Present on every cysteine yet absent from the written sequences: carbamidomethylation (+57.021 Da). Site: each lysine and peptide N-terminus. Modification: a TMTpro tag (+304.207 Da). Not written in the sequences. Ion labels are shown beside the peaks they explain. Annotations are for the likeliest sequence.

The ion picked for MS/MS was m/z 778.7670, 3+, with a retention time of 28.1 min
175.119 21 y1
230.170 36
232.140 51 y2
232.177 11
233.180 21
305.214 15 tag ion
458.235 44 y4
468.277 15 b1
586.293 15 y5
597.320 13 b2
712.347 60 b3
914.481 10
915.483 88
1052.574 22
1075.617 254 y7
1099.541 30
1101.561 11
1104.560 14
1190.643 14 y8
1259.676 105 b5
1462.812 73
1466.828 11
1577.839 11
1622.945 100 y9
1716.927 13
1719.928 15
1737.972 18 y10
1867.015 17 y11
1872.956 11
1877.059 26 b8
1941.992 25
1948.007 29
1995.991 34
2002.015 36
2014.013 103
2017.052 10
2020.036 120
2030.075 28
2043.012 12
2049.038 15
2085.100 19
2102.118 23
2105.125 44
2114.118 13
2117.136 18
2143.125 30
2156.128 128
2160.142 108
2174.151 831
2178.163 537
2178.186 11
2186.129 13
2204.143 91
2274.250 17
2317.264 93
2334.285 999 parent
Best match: YEDKDGKQPEGR
Match confidence: 0.99
Modified residues: only the fixed ones; Precursor error: -0.2 ppm; Intensity explained: 39%; Bond coverage: 9 of 11; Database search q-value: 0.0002; Protein: Aflatoxin B1 aldehyde reductase member 2 (Akr7a2, Q8CG45); Location: 247-258; Protein's organism: Rattus norvegicus; Order not fixed by the main ion series: G6-K7, P9-E10

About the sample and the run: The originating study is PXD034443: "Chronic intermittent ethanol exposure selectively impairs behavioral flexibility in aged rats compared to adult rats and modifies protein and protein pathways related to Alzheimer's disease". The biological source of the sample is Rattus norvegicus. The sample: material: hippocampus; time: aged (70 weeks old at start); tmt mix: ethanol gavage and water gavage rats; fraction: 24. Digested with trypsin. Which instrument? Q Exactive HF.